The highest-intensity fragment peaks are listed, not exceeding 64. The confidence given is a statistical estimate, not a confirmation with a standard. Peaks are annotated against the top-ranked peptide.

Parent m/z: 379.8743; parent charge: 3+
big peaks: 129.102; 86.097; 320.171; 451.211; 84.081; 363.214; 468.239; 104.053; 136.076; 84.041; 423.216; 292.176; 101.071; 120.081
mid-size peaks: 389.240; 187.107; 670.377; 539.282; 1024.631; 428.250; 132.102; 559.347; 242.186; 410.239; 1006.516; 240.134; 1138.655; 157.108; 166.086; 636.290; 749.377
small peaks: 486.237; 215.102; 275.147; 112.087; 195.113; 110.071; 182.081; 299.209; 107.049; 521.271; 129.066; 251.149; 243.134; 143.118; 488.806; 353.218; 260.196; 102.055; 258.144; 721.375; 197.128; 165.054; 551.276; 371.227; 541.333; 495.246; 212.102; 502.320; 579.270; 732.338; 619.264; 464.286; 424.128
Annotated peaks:
m/z 86.097: L/I immonium
m/z 320.171: b2
m/z 451.211: b3
m/z 84.081: K-NH3 immonium
m/z 104.053: M immonium
m/z 136.076: Y immonium
m/z 423.216: a3
m/z 292.176: a2
m/z 101.071: Q immonium
m/z 389.240: y3
m/z 670.377: y6-NH3
m/z 428.250: internal GLKE
m/z 132.102: y1
m/z 559.347: y5
m/z 242.186: internal LK
m/z 1006.516: b8
m/z 240.134: internal KE-H2O
m/z 636.290: b5
m/z 749.377: b6
m/z 112.087: R-NH3 immonium
m/z 299.209: internal GLK
m/z 243.134: y2-H2O
m/z 102.055: E immonium
m/z 258.144: internal KE
m/z 721.375: a6
m/z 551.276: a4
m/z 371.227: y3-H2O
m/z 541.333: y5-H2O
m/z 495.246: b8-NH3++
m/z 502.320: y4
m/z 579.270: b4
m/z 619.264: b5-NH3
Candidates:
* RYMQGLKEL [0.99]
Molecular formula: C50H84N14O14S | Mass error: -0.1 ppm | Matched intensity: 56% | Backbone bonds with an ion: 6 of 8 | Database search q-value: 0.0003 | Neutral mass: 1136.601 Da | Order not shown by the fragments: R1-Y2, K7-E8

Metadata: The sample analysed here came from Homo sapiens. Recorded for this sample: extract: MHC class I immunoprecipitated peptides. The experiment did not involve protease digestion of the sample. Instrument | orbitrap.